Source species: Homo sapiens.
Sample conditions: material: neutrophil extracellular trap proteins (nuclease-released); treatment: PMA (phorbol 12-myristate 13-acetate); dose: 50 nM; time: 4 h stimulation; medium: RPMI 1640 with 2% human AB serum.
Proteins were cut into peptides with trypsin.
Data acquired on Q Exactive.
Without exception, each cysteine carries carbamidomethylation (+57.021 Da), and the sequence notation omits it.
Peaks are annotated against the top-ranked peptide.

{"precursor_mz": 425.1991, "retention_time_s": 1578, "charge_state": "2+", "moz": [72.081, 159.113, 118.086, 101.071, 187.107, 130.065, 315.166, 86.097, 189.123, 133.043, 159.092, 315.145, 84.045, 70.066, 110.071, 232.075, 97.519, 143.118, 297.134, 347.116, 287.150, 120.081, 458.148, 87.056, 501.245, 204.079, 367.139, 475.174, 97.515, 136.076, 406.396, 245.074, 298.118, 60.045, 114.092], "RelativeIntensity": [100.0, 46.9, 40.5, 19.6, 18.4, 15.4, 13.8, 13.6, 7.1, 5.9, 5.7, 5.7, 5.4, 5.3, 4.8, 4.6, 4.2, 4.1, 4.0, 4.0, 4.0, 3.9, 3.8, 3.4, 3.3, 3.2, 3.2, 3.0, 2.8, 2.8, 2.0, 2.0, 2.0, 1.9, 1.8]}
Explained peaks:
118.09	y1
189.12	y2
187.11	b2
315.17	b3
501.25	b4
60.05	a1
159.11	a2
204.08	int. CA-CO
232.08	int. CA
287.15	int. QW-CO
315.15	int. QW
347.12	int. WC
475.17	int. QWC
72.08	V immonium
84.05	Q-NH3 immonium
101.07	Q immonium
133.04	C(cam) immonium
159.09	W immonium
Ranking:
- SVQWCAV, 0.95
Mass error: -1.7 ppm | Backbone bonds with an ion: 5 of 6 | Protein: Lactotransferrin (LTF, P02788) | Species: Homo sapiens | Neutral mass: 848.384 Da